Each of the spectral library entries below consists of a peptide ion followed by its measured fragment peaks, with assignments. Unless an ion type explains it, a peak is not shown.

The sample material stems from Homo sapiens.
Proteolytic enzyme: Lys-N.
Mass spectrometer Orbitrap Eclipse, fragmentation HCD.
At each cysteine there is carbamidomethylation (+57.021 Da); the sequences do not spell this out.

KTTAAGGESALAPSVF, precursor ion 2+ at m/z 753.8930
120.080	10	imm(F)
141.102	3	internal-AP-CO
157.097	7	internal-PS-CO
159.113	4	internal-SV-CO
166.086	9	y1
167.081	29	internal-PS-H2O
169.097	3	internal-AP
185.092	25	internal-PS
187.107	8	internal-SV
199.071	3	internal-ES-H2O
217.082	3	internal-ES
238.119	10	internal-APS-H2O
256.128	5	internal-APS
256.165	8	internal-ALA
265.154	19	y2
266.149	30	internal-PSV-H2O
284.160	21	internal-PSV
352.187	3	y3
355.199	4	internal-APSV
393.195	2	b9-H2O++
428.709	7	b10-H2O++
431.228	2	y4-H2O
437.717	6	b10++
449.238	53	y4
473.270	5	b5
485.255	3	b11-H2O++
494.259	8	b11++
520.275	8	y5
529.777	4	b12++
716.351	6	b8
803.386	6	b9
846.429	3	a10
856.416	6	b10-H2O
874.423	34	b10
959.515	6	a11
969.498	8	b11-H2O
987.508	45	b11
1030.548	9	a12
1040.536	17	b12-H2O
1058.545	100	b12
1224.624	15	b14-H2O
1225.612	7	b14-NH3
Confidence: 99%